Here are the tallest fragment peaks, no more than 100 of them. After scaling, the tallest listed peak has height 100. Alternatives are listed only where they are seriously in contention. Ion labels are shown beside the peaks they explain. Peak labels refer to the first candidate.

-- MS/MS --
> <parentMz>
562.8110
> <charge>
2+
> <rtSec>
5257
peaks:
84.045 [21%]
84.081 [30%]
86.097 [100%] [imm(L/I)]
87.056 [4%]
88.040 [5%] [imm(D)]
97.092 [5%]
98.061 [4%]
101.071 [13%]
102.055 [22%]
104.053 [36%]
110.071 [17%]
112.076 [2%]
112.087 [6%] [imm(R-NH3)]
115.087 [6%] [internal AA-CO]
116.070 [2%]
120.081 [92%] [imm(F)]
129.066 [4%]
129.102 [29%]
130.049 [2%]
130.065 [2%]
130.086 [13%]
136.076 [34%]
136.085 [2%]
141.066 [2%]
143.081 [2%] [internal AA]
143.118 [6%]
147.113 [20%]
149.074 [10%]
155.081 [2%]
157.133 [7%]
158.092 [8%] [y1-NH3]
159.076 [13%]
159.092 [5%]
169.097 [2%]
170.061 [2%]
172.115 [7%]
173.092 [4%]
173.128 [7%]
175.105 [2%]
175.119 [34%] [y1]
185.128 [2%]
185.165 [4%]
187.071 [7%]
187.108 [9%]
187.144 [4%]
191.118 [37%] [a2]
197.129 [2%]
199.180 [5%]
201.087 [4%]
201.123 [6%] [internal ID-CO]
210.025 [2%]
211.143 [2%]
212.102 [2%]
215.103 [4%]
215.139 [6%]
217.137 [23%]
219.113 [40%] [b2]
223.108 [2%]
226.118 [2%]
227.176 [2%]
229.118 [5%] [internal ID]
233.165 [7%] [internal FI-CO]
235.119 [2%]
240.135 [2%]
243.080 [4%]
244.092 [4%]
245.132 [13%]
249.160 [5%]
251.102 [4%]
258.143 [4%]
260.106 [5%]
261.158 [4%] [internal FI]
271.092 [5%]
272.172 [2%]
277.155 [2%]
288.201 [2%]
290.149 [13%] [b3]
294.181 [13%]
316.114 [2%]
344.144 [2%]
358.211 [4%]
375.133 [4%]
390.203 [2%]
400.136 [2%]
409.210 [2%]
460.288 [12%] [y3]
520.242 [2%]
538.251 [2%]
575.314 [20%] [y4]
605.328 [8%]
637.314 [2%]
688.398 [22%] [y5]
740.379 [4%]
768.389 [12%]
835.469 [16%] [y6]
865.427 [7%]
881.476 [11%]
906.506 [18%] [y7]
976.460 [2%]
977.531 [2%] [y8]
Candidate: FAAFIDK[+58.0055]VR
Posterior probability: 0.75
Close rivals: none of these (0.25)

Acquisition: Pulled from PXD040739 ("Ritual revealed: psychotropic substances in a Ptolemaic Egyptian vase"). The sample: material: archaeological vase residue (pulverized pottery); extract: SDS digest with trypsin (S-Trap). Protein cleavage by trypsin. For these measurements the instrument was Q Exactive Plus and fragmentation was done by HCD.